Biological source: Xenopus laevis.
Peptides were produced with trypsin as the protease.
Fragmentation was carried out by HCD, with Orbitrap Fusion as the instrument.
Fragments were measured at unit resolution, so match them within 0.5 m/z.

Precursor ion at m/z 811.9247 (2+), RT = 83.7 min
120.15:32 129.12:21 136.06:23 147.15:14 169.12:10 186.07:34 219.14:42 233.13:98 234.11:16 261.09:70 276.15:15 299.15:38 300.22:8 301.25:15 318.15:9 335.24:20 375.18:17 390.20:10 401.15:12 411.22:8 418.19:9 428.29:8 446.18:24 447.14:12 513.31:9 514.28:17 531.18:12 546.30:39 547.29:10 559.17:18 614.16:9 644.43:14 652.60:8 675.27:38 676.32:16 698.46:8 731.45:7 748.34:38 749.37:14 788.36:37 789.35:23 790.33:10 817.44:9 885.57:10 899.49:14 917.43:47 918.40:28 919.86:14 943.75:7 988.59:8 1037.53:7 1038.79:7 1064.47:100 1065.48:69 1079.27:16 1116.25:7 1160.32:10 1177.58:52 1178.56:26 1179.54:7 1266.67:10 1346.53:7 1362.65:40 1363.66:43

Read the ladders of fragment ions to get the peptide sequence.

For the precursor at m/z 811.9247 in charge state 2+, the neutral mass is 1621.835 Da.

y ladder from the C-terminus, baseline water + proton = 19.018:
y1 147.15: +128.13 = K/Q
y2 276.15: +129.00 = E
y3 375.18: +99.03 = V
y5 546.30: +171.12 = a gap consistent with G + N
y6 675.27: +128.97 = E
y7 788.36: +113.09 = L/I
y8 917.43: +129.07 = E
y9 1064.47: +147.04 = F
y10 1177.58: +113.11 = L/I
y12 1362.65: +185.07 = a gap consistent with A + N, or G + K/Q
Last y ion to whole peptide (MH+): 260.19 = a gap consistent with E + M, or F + L/I, or L/I + M(+15.99), or P + Y

b series, N-terminal residue first, counted from a proton (1.007):
b2 261.09: +260.08 = a gap consistent with E + M, or F + L/I, or L/I + M(+15.99), or P + Y
b3 318.15: +57.06 = G
b4 446.18: +128.03 = K/Q
b5 559.17: +112.99 = L/I

Putting the steps together: [260.08]G(K/Q)LFELE[171.12]VE(K/Q). This is not a full sequence. Read L as L or I.

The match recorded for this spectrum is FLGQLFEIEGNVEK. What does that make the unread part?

The gap of 260.08 is FL, calculated 260.152.
The gap of 171.12 is GN, calculated 171.064.
Its calculated mass is 1621.835 Da, and the precursor gives 1621.835.

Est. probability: 0.99
Fragment assignments:
129.12,y(1)-H2O
147.15,y(1)
233.13,a(2)
261.09,b(2)
276.15,y(2)
318.15,b(3)
375.18,y(3)
418.19,a(4)
428.29,b(4)-H2O
446.18,b(4)
546.30,y(5)
547.29,y(5) 13C
559.17,b(5)
644.43,y(11)-H2O^2
675.27,y(6)
676.32,y(6) 13C
788.36,y(7)
789.35,y(7) 13C
817.44,b(7)-H2O
899.49,y(8)-H2O
917.43,y(8)
918.40,y(8) 13C
1064.47,y(9)
1065.48,y(9) 13C
1177.58,y(10)
1178.56,y(10) 13C
1362.65,y(12)